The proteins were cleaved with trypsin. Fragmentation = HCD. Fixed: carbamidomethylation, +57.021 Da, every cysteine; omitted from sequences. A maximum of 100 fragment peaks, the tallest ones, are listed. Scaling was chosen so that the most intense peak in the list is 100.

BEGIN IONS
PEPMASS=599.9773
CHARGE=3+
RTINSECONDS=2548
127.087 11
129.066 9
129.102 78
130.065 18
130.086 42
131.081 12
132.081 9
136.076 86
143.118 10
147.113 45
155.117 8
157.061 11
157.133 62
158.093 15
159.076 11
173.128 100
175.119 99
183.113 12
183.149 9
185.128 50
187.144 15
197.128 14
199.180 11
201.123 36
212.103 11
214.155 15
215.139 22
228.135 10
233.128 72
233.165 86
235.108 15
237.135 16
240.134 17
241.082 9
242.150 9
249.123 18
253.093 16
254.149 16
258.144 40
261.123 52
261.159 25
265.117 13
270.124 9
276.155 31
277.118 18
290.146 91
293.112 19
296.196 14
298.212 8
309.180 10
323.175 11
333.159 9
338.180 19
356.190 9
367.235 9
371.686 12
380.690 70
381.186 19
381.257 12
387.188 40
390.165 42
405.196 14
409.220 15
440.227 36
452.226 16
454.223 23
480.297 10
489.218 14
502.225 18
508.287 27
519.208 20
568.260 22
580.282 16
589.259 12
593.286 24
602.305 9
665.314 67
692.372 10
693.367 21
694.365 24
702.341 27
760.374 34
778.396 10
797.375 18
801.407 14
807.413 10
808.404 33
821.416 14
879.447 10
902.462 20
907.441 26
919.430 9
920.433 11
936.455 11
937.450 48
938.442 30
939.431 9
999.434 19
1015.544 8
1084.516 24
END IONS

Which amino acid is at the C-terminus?
Lysine (K).

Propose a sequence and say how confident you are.
GTLHVHDFIIPYEEK
Posterior probability: 99%
Lower-ranked matches: none in contention

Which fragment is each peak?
[(136.08, "immonium Y"), (129.10, "y1-H2O"), (380.69, "b7²⁺"), (665.31, "y5"), (147.11, "y1"), (390.17, "internal-PYE"), (130.09, "y1-NH3"), (387.19, "y3-H2O"), (258.14, "y2-H2O"), (760.37, "b7"), (276.16, "y2"), (508.29, "b5"), (907.44, "b8"), (454.22, "b8²⁺"), (568.26, "y4"), (519.21, "internal-PYEE"), (381.19, "y6-NH3²⁺"), (254.15, "b3-H2O"), (409.22, "b4"), (489.22, "internal-HVHD"), (405.20, "y3"), (131.08, "a2"), (371.69, "b7-H2O²⁺"), (159.08, "b2"), (323.18, "b6²⁺"), (879.45, "a8"), (778.40, "y6"), (333.16, "y5²⁺")]

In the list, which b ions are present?
b2, b4, b5, b6, b7 and b8.

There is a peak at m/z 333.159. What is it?
The signal at m/z 333.159 is annotated y5²⁺: the last 5 residues (PYEEK), charge 2+.